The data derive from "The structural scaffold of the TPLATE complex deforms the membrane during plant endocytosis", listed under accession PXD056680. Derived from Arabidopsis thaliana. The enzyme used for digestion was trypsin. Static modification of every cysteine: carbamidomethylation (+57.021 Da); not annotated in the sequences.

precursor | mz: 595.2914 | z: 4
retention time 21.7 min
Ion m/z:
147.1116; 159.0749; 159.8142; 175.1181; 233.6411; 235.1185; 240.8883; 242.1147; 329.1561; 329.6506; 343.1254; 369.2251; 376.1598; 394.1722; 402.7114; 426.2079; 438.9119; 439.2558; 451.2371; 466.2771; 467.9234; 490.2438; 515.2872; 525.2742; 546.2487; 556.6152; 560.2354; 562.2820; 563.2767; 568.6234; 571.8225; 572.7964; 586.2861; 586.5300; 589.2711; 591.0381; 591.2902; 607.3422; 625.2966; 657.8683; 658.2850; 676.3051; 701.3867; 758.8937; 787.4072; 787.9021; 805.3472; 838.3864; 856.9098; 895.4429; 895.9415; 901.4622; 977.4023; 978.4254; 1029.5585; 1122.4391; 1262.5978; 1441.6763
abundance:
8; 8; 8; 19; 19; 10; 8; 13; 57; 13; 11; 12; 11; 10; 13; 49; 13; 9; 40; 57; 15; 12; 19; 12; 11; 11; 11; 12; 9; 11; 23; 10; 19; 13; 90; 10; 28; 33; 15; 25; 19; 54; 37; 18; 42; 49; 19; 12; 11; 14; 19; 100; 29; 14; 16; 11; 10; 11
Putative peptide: RGDPYSEGDSTALKPHSNPPPR
Estimated confidence: very strong
Modified residues: none
Precursor error: -1.9 ppm
Share of listed intensity explained: 78%
Backbone bonds with an ion: 16 of 21
Explained peaks:
175.12 y1+
233.64 y4++
235.12 internal PH
329.16 b3+
329.65 b6-H2O++
369.23 y3+
394.17 b7-H2O++
402.71 y7++
426.21 b4+
438.91 y12+++
451.24 y8++
466.28 y4+
467.92 y13+++
515.29 y9++
525.27 y15+++
571.82 y10++
589.27 b5+
591.04 prec-NH3++++
591.29 prec-NH3++++ iso1
607.34 y11++
657.87 y12++
658.29 b6-H2O+
676.31 b6+
701.39 y13++
758.89 y14++
787.41 y15++
787.90 y15++ iso1
805.35 b7+
895.44 y17++
895.94 y17++ iso1
901.46 y8+
977.40 b9+
1029.56 y9+